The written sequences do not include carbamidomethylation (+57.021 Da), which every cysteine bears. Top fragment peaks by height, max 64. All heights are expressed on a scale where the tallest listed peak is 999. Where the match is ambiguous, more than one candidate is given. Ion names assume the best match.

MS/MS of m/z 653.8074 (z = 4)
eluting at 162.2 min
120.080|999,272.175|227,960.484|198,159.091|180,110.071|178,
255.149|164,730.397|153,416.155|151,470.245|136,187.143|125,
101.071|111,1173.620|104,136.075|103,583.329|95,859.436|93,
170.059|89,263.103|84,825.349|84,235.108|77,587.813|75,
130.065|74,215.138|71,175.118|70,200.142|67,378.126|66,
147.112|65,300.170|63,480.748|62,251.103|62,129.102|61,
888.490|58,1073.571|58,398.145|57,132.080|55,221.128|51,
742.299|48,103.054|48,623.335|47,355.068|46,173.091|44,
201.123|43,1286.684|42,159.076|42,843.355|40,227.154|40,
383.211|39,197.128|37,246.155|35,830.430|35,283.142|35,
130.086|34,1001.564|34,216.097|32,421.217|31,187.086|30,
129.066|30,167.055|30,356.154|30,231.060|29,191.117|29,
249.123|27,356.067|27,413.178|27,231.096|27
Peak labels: 175.118 (y1) | 246.155 (y2) | 383.211 (y3) | 470.245 (y4) | 583.329 (y5) | 730.397 (y6) | 859.436 (y7) | 960.484 (y8) | 480.748 (y8^2) | 1073.571 (y9) | 587.813 (y10^2) | 623.335 (y11^2) | 416.155 (b3) | 843.355 (b7) | 421.217 (y7-H2O^2) | 398.145 (b3-H2O) | 825.349 (b7-H2O) | 413.178 (b7-H2O^2) | 251.103 (a2) | 173.091 (internal AT) | 187.143 (internal TL-CO) | 197.128 (internal TL-H2O) | 201.123 (internal LS) | 215.138 (internal TL) | 221.128 (internal TF-CO) | 231.060 (internal DD) | 231.096 (internal TE) | 235.108 (internal FD-CO) | 249.123 (internal TF) | 263.103 (internal FD) | 378.126 (internal FDD) | 101.071 (Q immonium) | 110.071 (H immonium) | 120.080 (F immonium) | 136.075 (Y immonium)
Top candidate: DYHPTQTFDDFATLTEFLSHAR
Match probability: 0.99
Formula: C118H166N30O38
Monoisotopic mass: 2611.1979 Da
Matched intensity: 66%
Bonds covered: 13 of 21
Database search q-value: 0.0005
Order taken from the database: D1-H3, P4-T7, F8-F11

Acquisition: Digestion was done with trypsin. Instrument: Q Exactive (fragmentation by HCD).